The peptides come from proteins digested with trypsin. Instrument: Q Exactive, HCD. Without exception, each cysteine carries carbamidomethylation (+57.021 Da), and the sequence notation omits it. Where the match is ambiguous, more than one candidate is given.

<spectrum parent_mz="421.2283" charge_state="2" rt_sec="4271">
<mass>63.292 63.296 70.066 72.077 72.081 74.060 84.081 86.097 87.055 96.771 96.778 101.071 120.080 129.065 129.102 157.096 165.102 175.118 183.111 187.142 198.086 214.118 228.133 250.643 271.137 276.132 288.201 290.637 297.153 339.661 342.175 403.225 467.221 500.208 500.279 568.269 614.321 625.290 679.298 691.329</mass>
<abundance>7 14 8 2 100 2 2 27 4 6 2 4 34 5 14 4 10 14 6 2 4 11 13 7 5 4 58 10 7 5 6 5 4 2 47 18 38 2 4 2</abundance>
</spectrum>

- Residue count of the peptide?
  Number of residues: 8.

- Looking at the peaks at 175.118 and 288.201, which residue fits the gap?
  The gap equals 113.083 and corresponds to leucine or isoleucine (L/I), which has a residue mass of 113.084.

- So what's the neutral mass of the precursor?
  Mass (neutral) 840.442 Da, computed as (m/z − 1.00728) × 2.

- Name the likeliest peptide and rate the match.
  1) AGVNPDIR - 0.99

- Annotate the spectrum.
  70.066,P immonium
72.081,V immonium
86.097,L/I immonium
87.055,N immonium
101.071,a(2)
129.065,b(2)
129.102,GV-CO internal
157.096,GV internal
175.118,y(1)
214.118,VN internal
228.133,b(3)
250.643,y(4)^2
271.137,GVN internal
288.201,y(2)
342.175,b(4)
403.225,y(3)
500.279,y(4)
614.321,y(5)